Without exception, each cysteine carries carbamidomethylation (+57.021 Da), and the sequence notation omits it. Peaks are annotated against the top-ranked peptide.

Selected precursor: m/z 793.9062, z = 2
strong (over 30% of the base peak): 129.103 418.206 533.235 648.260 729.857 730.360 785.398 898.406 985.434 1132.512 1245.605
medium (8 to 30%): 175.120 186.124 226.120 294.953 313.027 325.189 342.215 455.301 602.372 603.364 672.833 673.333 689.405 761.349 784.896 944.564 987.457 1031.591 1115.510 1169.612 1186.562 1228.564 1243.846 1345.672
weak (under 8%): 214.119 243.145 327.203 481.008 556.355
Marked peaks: 175.120 is y(1), 418.206 is y(3), 533.235 is y(4), 648.260 is y(5), 761.349 is y(6), 898.406 is y(7), 985.434 is y(8), 1132.512 is y(9), 1245.605 is y(10), 672.833 is y(11)++, 729.857 is y(12)++, 243.145 is b(2), 342.215 is b(3), 455.301 is b(4), 602.372 is b(5), 689.405 is b(6), 1169.612 is b(10), 1228.564 is y(10)-NH3, 226.120 is b(2)-NH3, 325.189 is b(3)-NH3, 784.896 is parent-H2O++, 785.398 is parent-NH3++, 186.124 is int NV-CO, 214.119 is int NV, 327.203 is int NVL, 730.360 is y(12)++ M+1
Candidate: KNVLFSHLDDNER
Estimated probability: 0.99
Theoretical neutral mass: 1585.7849 Da; Precursor mass error: +8.2 ppm; Explained intensity: 80%; Bonds covered: 11 of 12; Source protein: cAMP-dependent protein kinase type I-alpha regulatory subunit (PRKAR1A, P10644); Position in protein: 134-146; Measured neutral mass: 1585.798 Da

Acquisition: Source species: Homo sapiens. The peptide ions were fragmented by HCD.